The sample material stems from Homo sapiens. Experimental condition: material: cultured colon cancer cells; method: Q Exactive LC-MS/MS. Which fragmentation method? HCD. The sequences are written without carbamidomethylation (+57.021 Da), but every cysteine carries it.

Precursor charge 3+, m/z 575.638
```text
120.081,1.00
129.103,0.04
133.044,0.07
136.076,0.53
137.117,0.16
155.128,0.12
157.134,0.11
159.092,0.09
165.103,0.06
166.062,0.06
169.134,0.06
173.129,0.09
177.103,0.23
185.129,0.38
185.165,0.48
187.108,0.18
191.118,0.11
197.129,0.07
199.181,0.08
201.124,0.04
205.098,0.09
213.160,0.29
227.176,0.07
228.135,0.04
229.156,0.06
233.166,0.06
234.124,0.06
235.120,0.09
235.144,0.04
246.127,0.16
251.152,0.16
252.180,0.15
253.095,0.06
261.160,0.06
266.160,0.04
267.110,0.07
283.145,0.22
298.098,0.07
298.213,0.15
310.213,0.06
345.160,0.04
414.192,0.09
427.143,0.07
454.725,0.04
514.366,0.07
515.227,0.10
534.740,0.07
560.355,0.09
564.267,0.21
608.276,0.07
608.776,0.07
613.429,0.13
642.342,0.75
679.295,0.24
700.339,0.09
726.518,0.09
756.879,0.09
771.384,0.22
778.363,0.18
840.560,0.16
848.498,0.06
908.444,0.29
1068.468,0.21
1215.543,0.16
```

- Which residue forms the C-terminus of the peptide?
  The residue is leucine or isoleucine (L/I).

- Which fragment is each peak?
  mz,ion
229.156,y2
642.342,y5
771.384,y6
908.444,y7
454.725,y7^2+
1068.468,y8
534.740,y8^2+
1215.543,y9
608.276,y9^2+
700.339,y11^2+
756.879,y12^2+
213.160,b2
185.165,a2
298.213,int(LLA)
414.192,int(PCR)
427.143,int(CHE)
120.081,imm F
133.044,imm C(cam)
608.776,y9^2+ isotope

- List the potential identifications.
  VLLALFCHEPCRPL 0.99